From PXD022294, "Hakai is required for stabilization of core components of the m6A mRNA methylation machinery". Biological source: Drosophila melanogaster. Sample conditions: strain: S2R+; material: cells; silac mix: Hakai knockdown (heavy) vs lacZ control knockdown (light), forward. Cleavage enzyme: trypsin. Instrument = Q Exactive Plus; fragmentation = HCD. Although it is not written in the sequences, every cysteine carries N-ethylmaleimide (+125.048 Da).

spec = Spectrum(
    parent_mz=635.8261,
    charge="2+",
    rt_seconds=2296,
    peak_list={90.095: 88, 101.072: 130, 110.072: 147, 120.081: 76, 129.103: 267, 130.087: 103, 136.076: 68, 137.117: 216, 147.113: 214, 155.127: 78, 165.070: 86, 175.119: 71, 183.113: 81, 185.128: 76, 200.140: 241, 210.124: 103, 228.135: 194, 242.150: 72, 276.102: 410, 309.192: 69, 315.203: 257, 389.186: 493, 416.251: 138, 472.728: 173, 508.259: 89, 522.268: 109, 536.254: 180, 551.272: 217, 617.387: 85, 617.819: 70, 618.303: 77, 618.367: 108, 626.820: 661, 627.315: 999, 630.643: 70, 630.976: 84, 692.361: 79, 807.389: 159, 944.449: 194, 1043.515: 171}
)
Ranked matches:
1. QVVHDFETPAK 99%
Error: +1.8 ppm
Share of listed intensity explained: 61%
Bond coverage: 7 of 10
Stretches of unproven order: Q1-V2, F6-E7, P9-A10
Marked peaks: 147.113: y1, 315.203: y3, 416.251: y4, 692.361: y6, 807.389: y7, 944.449: y8, 472.728: y8^2, 1043.515: y9, 228.135: b2, 129.103: y1-H2O, 130.087: y1-NH3, 210.124: b2-H2O, 309.192: b3-H2O, 101.072: a1, 200.140: a2, 626.820: precursor-H2O^2, 627.315: precursor-NH3^2, 110.072: imm(H), 120.081: imm(F)